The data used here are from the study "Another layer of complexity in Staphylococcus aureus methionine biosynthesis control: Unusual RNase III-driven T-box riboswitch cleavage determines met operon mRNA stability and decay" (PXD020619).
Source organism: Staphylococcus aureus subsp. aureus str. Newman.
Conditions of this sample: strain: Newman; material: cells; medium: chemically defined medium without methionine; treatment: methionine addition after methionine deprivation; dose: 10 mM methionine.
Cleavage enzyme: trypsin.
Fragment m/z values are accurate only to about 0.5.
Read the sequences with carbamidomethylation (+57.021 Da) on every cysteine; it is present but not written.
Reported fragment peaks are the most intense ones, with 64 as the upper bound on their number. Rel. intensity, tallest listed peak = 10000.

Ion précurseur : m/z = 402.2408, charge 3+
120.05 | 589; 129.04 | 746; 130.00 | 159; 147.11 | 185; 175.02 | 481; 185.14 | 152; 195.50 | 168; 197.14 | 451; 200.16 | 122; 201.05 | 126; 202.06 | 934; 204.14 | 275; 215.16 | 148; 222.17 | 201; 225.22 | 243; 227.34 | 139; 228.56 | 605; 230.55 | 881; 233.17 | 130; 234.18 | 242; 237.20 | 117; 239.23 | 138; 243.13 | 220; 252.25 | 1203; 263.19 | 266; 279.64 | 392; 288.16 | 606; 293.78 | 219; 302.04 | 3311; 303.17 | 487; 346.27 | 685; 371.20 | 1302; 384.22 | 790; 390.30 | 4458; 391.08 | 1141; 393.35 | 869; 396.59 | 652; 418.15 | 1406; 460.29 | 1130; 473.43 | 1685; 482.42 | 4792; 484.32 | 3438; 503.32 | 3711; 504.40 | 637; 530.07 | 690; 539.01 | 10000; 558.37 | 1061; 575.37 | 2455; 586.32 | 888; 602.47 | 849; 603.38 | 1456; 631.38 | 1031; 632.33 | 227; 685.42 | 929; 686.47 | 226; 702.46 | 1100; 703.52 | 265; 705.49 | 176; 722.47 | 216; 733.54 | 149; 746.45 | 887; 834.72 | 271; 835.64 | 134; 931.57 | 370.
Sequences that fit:
1. KIETMVLSKR (secure)
Modifications: none
Cleavages seen: 8 of 9
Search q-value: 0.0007
Protein's organism: Staphylococcus aureus
Identified fragments:
| m/z | ion |
|---|---|
| 175.02 | y1 |
| 225.22 | b2-NH3 |
| 252.25 | y4++ |
| 302.04 | y5++ or b5++ |
| 371.20 | b3 |
| 390.30 | y3 |
| 418.15 | y7++ |
| 473.43 | y8-H2O++ |
| 482.42 | y8++ |
| 503.32 | y4 |
| 504.40 | y4 13C |
| 539.01 | y9++ |
| 586.32 | b5-NH3 |
| 602.47 | y5 |
| 603.38 | b5 |
| 685.42 | b6-NH3 |
| 686.47 | b6-NH3 13C |
| 702.46 | b6 |
| 703.52 | b6 13C |
| 733.54 | y6 |